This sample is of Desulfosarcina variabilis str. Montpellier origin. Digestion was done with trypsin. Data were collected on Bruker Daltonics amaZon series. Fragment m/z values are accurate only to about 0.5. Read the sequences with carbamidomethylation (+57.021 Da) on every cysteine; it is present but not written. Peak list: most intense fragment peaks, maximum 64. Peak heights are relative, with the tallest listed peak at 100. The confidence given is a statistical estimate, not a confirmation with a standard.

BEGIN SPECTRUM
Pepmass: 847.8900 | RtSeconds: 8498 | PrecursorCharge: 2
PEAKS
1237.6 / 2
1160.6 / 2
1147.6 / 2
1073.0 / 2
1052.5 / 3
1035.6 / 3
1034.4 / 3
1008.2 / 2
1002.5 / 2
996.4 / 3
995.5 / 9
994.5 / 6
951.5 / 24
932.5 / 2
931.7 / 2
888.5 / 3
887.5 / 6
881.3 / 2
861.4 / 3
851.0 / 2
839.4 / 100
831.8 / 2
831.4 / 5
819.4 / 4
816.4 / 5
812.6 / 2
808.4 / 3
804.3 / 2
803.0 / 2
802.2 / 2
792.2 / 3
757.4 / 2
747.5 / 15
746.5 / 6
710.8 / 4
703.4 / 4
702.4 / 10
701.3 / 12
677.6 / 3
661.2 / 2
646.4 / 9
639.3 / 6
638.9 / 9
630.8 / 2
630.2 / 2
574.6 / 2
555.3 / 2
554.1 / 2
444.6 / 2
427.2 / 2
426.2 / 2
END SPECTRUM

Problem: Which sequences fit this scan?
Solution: ATMDELFADFQNHR (prob. 99%)

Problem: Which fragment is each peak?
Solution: 426.2 -> y3 | 701.3 -> y5 | 816.4 -> y6 | 887.5 -> y7 | 1034.4 -> y8 | 1147.6 -> y9 | 638.9 -> y10++ | 812.6 -> y13++ | 808.4 -> b7 | 994.5 -> b9 | 861.4 -> b8-H2O | 888.5 -> y7 isotope